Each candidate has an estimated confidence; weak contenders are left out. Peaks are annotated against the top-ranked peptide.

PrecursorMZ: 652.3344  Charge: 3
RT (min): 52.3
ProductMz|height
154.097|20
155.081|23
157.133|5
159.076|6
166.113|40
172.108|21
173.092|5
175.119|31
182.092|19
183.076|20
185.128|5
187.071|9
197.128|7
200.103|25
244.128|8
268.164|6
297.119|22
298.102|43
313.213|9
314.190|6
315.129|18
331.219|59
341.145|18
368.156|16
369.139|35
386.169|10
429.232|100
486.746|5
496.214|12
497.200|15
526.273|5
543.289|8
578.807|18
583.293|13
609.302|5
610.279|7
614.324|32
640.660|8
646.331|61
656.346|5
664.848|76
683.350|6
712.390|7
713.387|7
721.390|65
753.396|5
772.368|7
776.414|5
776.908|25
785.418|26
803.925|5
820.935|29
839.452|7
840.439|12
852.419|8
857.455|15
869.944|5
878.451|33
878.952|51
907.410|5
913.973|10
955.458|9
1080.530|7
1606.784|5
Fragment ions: 175.119 -> y1; 331.219 -> y2; 166.113 -> y2++; 857.455 -> y8; 429.232 -> y8++; 486.746 -> y9++; 578.807 -> y11++; 614.324 -> y12++; 664.848 -> y13++; 721.390 -> y14++; 785.418 -> y15++; 820.935 -> y16++; 878.451 -> y17++; 913.973 -> y18++; 200.103 -> b2; 315.129 -> b3; 386.169 -> b4; 313.213 -> y2-H2O; 314.190 -> y2-NH3; 526.273 -> y4-NH3; 583.293 -> y5-NH3; 753.396 -> y7-NH3; 839.452 -> y8-H2O; 840.439 -> y8-NH3; 955.458 -> y9-NH3; 712.390 -> y14-H2O++; 776.414 -> y15-H2O++; 776.908 -> y15-NH3++; 869.944 -> y17-NH3++; 182.092 -> b2-H2O; 183.076 -> b2-NH3; 297.119 -> b3-H2O; 298.102 -> b3-NH3; 368.156 -> b4-H2O; 369.139 -> b4-NH3; 496.214 -> b5-H2O; 497.200 -> b5-NH3; 609.302 -> b6-H2O; 610.279 -> b6-NH3; 852.419 -> b9-H2O; 1080.530 -> b11-H2O; 172.108 -> a2; 646.331 -> parent-H2O+++; 155.081 -> GP internal; 157.133 -> AL-CO internal; 159.076 -> AD-CO internal; 173.092 -> TA internal; 185.128 -> AL internal; 187.071 -> AD internal; 244.128 -> TAA internal; 268.164 -> LGP internal; 878.952 -> y17++ iso1
Peptide matches:
1. QADAQLTAALDSGLGPDRR | high
Molecular formula: C80H135N27O30
Error: -2.8 ppm
Explained intensity: 92%
Cleavages seen: 12 of 18
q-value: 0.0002
Taxon: Mycobacterium tuberculosis

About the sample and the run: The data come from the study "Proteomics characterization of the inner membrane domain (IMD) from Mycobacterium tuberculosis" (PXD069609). Sample species: Mycobacterium tuberculosis TBR27. Sample conditions: material: inner membrane domain fraction; medium: Middlebrook 7H9 with OADC. Digestion was done with trypsin. Data acquired on Q Exactive.